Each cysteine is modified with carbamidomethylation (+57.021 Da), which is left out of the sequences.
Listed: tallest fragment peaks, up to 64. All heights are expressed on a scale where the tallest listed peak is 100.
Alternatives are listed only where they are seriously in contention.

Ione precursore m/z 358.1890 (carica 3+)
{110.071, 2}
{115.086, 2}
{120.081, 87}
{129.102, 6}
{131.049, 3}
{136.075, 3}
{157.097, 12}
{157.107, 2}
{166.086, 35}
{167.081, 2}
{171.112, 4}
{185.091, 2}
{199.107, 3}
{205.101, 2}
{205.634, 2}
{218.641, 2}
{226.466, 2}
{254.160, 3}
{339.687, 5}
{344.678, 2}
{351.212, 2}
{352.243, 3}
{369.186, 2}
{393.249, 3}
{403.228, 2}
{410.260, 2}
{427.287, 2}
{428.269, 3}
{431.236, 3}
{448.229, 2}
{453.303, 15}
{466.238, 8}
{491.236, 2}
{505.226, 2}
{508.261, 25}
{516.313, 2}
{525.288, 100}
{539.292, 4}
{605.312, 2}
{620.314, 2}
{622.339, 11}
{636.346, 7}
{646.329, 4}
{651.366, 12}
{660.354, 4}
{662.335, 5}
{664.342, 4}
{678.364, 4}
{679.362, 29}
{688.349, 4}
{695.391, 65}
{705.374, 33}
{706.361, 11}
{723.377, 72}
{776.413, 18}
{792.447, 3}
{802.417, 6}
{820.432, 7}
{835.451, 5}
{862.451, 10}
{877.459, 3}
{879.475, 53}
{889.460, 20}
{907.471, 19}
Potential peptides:
1. RPRDPTPSF 0.99
Mods: none | Elemental formula: C47H73N15O14 | Theoretical neutral mass: 1071.5461 Da | Bond coverage: 6 of 8 | Residues the ladder does not order: R1-P2, T6-P7
Peak identities: [(525.288, "b4"), (120.081, "imm F"), (879.475, "a8"), (166.086, "y1"), (705.374, "b6-H2O"), (508.261, "b4-NH3"), (889.460, "b8-H2O"), (907.471, "b8"), (157.097, "internal PS-CO"), (622.339, "b5"), (706.361, "b6-NH3"), (466.238, "internal PRDP"), (820.432, "b7"), (171.112, "internal PT-CO"), (664.342, "internal PRDPTP"), (792.447, "a7"), (254.160, "b2"), (199.107, "internal PT"), (605.312, "b5-NH3"), (369.186, "internal PRD"), (185.091, "internal PS"), (410.260, "b3"), (205.634, "b3(2+)"), (167.081, "internal PS-H2O")]

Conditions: Digestion protocol: none (no protease). Data were collected on Orbitrap Fusion Lumos.